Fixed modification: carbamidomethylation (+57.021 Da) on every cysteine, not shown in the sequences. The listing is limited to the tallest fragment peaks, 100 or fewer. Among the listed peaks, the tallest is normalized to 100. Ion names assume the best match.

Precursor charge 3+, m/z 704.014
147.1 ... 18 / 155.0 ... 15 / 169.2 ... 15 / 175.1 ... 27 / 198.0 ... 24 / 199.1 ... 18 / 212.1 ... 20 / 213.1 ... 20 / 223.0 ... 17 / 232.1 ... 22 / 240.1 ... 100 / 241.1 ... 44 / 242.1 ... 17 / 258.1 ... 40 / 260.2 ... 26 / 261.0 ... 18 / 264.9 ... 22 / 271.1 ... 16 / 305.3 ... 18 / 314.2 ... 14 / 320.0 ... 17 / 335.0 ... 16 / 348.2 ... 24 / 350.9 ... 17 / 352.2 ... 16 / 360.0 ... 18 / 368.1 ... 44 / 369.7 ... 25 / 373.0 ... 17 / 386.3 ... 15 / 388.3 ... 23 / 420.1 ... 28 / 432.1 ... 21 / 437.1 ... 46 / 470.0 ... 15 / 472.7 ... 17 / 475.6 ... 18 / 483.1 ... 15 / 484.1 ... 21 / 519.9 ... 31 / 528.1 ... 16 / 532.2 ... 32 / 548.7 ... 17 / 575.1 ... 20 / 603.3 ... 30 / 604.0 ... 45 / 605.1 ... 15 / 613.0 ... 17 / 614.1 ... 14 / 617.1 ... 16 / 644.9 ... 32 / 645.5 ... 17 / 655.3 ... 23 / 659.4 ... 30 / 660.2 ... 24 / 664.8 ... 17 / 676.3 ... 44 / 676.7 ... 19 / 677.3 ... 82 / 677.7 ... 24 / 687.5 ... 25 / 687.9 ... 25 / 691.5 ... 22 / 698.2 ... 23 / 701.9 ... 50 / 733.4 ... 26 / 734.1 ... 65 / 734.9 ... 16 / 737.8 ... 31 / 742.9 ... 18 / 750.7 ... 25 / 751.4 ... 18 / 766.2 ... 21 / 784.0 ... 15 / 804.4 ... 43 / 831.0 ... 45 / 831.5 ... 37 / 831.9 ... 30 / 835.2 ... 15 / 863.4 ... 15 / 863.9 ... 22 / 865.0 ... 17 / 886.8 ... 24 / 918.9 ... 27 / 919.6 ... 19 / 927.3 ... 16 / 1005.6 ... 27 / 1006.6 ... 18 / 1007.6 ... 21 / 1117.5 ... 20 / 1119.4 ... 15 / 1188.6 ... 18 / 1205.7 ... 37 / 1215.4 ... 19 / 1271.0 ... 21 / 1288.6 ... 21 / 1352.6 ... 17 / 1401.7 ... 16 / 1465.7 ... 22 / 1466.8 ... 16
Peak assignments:
175.1 y1
676.3 y6
804.4 y7
1005.6 y9
1205.7 y11
603.3 y11^2+
1352.6 y12
677.3 y12^2+
1465.7 y13
733.4 y13^2+
863.4 y15^2+
927.3 y16^2+
258.1 b2
386.3 b3
240.1 b2-H2O
368.1 b3-H2O
528.1 b4-H2O
644.9 b11-H2O^2+
698.2 precursor-H2O^3+
1006.6 y9 iso1
1466.8 y13 iso1
Potential peptides:
* EQQCVIM(+15.99)AENSKTSSIIR, probability 99%
Modifications: oxidation on M7; Intensity explained: 28%

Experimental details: Taxonomy: Mus musculus. Protease: trypsin. Fragment m/z values are accurate only to about 0.5.